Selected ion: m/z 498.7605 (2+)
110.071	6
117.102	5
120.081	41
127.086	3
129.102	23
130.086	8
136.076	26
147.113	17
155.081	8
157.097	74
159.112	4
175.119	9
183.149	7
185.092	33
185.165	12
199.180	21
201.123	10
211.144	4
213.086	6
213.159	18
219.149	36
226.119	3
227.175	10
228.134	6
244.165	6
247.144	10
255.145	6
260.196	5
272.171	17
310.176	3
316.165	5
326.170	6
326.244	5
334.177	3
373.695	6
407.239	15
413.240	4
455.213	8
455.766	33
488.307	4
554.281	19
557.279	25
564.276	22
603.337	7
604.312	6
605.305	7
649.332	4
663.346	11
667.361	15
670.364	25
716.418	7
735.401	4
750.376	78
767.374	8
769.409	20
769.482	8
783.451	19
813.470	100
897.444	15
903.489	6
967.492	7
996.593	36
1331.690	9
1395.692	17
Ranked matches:
1. VFSVYEPR | 0.99
Precursor mass error: -1.2 ppm | Bonds covered: 6 of 7 | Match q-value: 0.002 | Residues the ladder does not order: Y5-E6
Assigned peaks: 120.081 [immonium F]; 136.076 [immonium Y]; 175.119 [y1]; 219.149 [a2]; 247.144 [b2]; 255.145 [y2-NH3]; 272.171 [y2]; 316.165 [b3-H2O]; 334.177 [b3]; 564.276 [y4]; 663.346 [y5]; 750.376 [y6]; 897.444 [y7]

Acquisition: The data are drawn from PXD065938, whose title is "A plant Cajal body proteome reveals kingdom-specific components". Organism: Nicotiana benthamiana. Sample conditions: material: leaf nuclear fractions and isolated Cajal bodies; extract: fluorescence-activated sorted nuclei and particles, crosslink reversed; method: label-free, Orbitrap Exploris 480, top20 HCD; pooled peak list. Proteins were cut into peptides with trypsin. Multiply charged fragments may be listed at their singly charged m/z, since the data were charge-deconvoluted.